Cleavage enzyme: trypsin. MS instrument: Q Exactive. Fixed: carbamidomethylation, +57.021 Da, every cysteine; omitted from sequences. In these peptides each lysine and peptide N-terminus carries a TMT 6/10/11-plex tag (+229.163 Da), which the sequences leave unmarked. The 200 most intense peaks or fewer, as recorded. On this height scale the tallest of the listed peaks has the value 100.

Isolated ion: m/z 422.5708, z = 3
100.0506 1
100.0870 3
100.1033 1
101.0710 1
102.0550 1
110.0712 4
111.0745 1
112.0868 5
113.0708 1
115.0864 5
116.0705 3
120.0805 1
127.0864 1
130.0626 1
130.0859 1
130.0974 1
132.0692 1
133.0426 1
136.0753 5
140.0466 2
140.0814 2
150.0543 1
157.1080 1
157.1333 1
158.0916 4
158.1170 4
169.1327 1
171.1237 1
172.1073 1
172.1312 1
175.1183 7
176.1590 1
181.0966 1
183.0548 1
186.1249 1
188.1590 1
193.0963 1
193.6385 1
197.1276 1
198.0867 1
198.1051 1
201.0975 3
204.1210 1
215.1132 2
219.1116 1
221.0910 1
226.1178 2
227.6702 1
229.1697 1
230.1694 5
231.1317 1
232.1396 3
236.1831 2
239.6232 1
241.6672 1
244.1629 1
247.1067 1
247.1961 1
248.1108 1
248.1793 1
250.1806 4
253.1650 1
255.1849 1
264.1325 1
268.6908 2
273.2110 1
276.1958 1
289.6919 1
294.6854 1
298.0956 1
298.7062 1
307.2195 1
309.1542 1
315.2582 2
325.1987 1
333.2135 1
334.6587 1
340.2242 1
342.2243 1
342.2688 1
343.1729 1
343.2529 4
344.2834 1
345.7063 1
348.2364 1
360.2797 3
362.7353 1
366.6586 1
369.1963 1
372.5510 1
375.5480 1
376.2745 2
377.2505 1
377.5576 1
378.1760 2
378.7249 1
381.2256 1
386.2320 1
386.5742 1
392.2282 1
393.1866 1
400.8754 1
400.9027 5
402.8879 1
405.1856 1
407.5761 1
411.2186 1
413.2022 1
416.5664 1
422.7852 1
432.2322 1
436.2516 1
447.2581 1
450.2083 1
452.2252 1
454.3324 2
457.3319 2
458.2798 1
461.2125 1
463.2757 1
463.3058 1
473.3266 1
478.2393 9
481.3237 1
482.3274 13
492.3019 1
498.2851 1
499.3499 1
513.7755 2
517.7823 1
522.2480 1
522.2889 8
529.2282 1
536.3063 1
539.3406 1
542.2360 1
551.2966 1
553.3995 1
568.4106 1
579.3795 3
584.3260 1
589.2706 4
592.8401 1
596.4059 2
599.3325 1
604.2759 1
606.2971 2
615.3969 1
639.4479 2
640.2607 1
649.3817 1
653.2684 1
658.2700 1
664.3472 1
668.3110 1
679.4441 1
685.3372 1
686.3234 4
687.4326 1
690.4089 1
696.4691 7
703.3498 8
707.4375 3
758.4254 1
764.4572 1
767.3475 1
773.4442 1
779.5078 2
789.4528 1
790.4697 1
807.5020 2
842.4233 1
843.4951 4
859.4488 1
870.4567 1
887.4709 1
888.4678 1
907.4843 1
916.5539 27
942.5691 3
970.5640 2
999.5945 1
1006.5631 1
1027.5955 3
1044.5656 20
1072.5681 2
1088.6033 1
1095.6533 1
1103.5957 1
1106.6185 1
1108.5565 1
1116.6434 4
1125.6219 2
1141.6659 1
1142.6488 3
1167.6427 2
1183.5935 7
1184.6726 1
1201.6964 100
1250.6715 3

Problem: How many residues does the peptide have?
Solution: 8 residues in total.

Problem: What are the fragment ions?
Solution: 175.1183 is y1 +R, 232.1396 is y2 +G, 198.1051 is y3++ +Y, 542.2360 is y4 +M(ox), 767.3475 is y6 +PQ, 343.2529 is b1 +L, 499.3499 is b2 +R, 250.1806 is b2++, 596.4059 is b3 +P, 298.7062 is b3++, 362.7353 is b4++ +Q, 436.2516 is b5++ +M(ox), 517.7823 is b6++ +Y, 157.1080 is y1-H2O, 158.0916 is y1-NH3, 215.1132 is y2-NH3, 378.1760 is y3-NH3, 478.2393 is y4-CH4SO, 606.2971 is y5-CH4SO, 653.2684 is y5-NH3, 703.3498 is y6-CH4SO, 859.4488 is y7-CH4SO, 482.3274 is b2-NH3, 241.6672 is b2-NH3++, 579.3795 is b3-NH3, 707.4375 is b4-NH3, 807.5020 is b5-CH4SO, 970.5640 is b6-CH4SO, 315.2582 is a1, 568.4106 is a3, 416.5664 is prec-H2O+++, 101.0710 is Q immonium, 112.0868 is R-NH3 immonium, 136.0753 is Y immonium, 230.1694 is cleaved tag

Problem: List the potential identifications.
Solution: LRPQM(ox)YGR
Reliability: confident

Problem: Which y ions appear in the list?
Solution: y1, y2, y3, y4 and y6.

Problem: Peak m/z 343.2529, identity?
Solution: Assignment for m/z 343.2529: b1, i.e. the first residue (L), charge 1+.

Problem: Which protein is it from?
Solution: Uncharacterized protein (NEMVEDRAFT_v1g214960, A7SNH9), residues 1118 to 1125.